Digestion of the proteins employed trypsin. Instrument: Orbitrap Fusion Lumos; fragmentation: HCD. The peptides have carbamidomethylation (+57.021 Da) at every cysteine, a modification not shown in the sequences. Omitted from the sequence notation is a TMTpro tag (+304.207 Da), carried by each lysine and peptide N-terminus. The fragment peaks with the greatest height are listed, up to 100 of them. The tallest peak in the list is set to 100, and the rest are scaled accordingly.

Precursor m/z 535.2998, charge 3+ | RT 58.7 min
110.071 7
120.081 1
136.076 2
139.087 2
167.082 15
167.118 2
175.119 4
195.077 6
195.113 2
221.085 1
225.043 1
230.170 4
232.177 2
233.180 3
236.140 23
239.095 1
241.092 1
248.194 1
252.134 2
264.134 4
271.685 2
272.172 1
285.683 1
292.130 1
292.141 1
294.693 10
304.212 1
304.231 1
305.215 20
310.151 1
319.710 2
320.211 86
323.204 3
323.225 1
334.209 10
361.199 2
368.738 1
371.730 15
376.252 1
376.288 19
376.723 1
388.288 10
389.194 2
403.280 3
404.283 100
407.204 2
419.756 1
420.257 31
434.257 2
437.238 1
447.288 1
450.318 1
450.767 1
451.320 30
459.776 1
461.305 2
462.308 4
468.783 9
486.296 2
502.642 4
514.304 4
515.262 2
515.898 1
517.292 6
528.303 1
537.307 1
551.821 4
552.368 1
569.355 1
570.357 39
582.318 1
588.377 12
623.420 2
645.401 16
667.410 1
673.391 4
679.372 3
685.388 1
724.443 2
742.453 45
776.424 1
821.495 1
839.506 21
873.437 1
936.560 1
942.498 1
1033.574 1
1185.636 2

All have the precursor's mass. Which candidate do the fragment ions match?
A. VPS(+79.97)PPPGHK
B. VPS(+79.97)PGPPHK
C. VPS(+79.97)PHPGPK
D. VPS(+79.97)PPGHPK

Answer: A, VPS(+79.97)PPPGHK.

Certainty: very high
Ion assignments:
- 110.071: immonium H
- 167.118: internal-PP-CO
- 195.113: internal-PP
- 252.134: internal-PPG
- 292.141: internal-PGH
- 294.693: y2^2
- 305.215: intact tag
- 323.204: y3^2
- 371.730: y4^2
- 376.288: a1
- 389.194: internal-PPGH
- 404.283: b1
- 420.257: y5^2
- 451.320: y1
- 468.783: y6^2
- 502.642: prec-H3PO4^3
- 528.303: b8-H3PO4^2
- 551.821: y8-H3PO4^2
- 570.357: b3-H3PO4
- 588.377: y2
- 645.401: y3
- 667.410: b4-H3PO4
- 724.443: y4-H2O
- 742.453: y4
- 839.506: y5
- 936.560: y6